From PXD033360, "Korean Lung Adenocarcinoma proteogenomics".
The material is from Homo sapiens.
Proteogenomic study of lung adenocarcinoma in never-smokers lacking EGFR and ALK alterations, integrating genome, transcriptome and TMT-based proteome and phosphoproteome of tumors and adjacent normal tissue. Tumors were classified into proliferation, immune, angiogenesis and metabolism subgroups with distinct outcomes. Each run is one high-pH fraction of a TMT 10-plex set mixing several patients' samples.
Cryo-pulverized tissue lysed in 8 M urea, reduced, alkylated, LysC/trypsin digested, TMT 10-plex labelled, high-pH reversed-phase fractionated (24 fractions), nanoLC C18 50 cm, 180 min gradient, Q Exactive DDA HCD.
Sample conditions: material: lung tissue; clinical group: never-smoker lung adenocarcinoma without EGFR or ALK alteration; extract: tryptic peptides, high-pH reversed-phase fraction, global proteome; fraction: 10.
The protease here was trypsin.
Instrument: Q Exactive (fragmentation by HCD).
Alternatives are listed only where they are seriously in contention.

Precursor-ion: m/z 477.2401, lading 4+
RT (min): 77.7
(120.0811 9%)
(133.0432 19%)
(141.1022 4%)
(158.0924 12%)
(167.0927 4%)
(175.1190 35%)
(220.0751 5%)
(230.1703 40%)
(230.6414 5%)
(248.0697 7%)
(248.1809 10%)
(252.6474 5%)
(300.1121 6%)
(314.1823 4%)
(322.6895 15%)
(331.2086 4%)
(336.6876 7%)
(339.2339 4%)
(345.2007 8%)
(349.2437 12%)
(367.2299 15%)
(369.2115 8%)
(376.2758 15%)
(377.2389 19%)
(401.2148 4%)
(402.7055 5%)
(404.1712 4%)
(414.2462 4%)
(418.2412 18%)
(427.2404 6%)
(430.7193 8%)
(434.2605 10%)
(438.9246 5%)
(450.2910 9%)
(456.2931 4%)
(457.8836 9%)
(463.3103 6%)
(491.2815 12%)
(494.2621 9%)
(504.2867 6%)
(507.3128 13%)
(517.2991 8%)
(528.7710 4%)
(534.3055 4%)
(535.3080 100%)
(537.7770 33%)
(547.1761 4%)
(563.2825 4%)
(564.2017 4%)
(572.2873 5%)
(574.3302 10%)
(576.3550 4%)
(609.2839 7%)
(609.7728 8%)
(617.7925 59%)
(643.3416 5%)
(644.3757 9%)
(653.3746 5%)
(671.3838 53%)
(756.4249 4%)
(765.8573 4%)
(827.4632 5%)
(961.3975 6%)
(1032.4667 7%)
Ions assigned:
imm F 120.0811
imm C(cam) 133.0432
y(1)-NH3 158.0924
y(1) 175.1190
int C(cam)S-CO 220.0751
cleaved tag 230.1703
int C(cam)S 248.0697
y(3)-NH3 314.1823
y(3) 331.2086
b(4)(2+) 336.6876
a(1) 349.2437
b(1) 377.2389
y(4)-NH3 401.2148
int SC(cam)R 404.1712
y(8)(2+) 414.2462
y(4) 418.2412
a(2) 450.2910
y(12)(3+) 457.8836
y(9)(2+) 494.2621
a(3) 507.3128
y(10)-H2O(2+) 528.7710
b(3) 535.3080
y(10)(2+) 537.7770
int C(cam)SC(cam)R 564.2017
y(6) 574.3302
b(8)-H2O(2+) 609.2839
b(8)-NH3(2+) 609.7728
y(11)(2+) 617.7925
y(7)-H2O 653.3746
y(7) 671.3838
Likeliest peptide: (tmt)-FTGHC(cam)SC(cam)RPGVSGVR 0.98
Formula: C76[13C]4H129N26[15N]O23S2; Error: +0.6 ppm; Share of listed intensity explained: 69%; Bond coverage: 11 of 14; Neutral mass: 1904.931 Da; Order taken from the database: T2-G3, G10-V11, G13-V14